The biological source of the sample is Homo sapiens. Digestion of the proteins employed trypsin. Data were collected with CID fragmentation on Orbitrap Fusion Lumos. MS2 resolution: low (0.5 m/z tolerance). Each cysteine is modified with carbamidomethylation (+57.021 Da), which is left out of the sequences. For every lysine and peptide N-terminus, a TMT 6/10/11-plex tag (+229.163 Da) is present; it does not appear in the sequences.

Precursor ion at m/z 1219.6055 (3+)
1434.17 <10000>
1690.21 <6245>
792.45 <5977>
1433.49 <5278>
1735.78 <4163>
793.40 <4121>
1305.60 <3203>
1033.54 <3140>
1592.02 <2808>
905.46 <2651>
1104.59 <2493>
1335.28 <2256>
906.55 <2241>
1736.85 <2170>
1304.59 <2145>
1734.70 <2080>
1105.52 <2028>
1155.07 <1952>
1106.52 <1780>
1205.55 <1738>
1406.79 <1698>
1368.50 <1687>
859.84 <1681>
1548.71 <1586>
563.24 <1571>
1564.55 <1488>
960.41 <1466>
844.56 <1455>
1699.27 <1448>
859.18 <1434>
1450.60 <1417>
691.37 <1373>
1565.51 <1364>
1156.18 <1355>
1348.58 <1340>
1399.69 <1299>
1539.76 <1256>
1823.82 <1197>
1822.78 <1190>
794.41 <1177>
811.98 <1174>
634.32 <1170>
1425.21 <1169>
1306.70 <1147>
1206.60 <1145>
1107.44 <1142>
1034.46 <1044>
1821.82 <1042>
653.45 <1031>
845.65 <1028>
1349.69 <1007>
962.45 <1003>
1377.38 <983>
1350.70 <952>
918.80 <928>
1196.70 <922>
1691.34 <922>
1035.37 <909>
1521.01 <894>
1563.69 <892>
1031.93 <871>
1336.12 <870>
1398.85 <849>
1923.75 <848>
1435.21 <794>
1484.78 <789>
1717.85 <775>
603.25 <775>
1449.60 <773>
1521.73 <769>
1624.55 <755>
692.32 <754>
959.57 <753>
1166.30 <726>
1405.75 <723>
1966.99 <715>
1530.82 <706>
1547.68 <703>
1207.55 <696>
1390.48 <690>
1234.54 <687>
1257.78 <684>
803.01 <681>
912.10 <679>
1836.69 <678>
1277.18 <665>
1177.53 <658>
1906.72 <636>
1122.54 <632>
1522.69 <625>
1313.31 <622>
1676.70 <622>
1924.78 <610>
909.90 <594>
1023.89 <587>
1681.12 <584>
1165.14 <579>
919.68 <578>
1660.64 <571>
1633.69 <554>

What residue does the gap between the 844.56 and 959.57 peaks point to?
Subtraction gives 115.01, which matches the residue mass of aspartate (D) (115.03).

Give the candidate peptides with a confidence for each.
STESPIDFVVTDTISGSQNTDEAQITQSTISR
Estimated confidence: 99%

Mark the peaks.
y7 (792.45); b25^2 (1433.49); y9 (1033.54); y8 (905.46); y10 (1104.59); b10 (1304.59); y10 iso1 (1105.52); b20^2 (1155.07); b9 (1205.55); y5 (563.24); b6 (844.56); y6 (691.37); y12 (1348.58); b15 iso1 (1822.78); b4 (634.32); b9 iso1 (1206.60); y9 iso1 (1034.46); b15 (1821.82); y18^2 (962.45); y17^2 (918.80); y14 (1563.69); y13 (1449.60); y6 iso1 (692.32); b7 (959.57); b11 (1405.75); b27^2 (1547.68); b22^2 (1277.18)

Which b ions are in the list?
b4, b6, b7, b9, b10, b11, b15, b20, b22, b25 and b27.